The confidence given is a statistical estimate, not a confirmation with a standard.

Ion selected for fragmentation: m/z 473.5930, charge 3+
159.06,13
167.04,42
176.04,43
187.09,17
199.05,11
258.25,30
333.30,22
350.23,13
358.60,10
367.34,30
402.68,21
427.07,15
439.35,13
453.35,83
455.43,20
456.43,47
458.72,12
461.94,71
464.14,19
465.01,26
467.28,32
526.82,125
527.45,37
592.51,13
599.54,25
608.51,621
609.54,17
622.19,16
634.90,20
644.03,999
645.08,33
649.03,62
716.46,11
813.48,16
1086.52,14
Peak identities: no assignments
Ranking: none found
Precursor neutral mass: 1417.757 Da

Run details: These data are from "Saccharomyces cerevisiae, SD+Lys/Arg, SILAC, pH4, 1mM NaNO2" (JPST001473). Species: Saccharomyces cerevisiae. The study asks how nitrite-derived reactive nitrogen species impair yeast ethanol fermentation, focusing on tyrosine nitration of pyruvate decarboxylase Pdc1. For proteomics, a SILAC design was used: light-labelled untreated cells and heavy-labelled cells treated with 1 mM acidified nitrite for 1 h were mixed, separated by SDS-PAGE, and the gel slices were digested and analysed to find nitrated or aminotyrosine peptides. Conditions of this sample: material: whole cells; medium: SD medium pH 4.0 with arginine and lysine; time: 1 h; extract: SDS-PAGE gel slice, trypsin digest; silac mix: light untreated control and heavy 1 mM NaNO2. The protein sample was treated with trypsin for digestion. Fragmentation by CID; spectra measured on LTQ Orbitrap. Fragment tolerance: 0.5 m/z.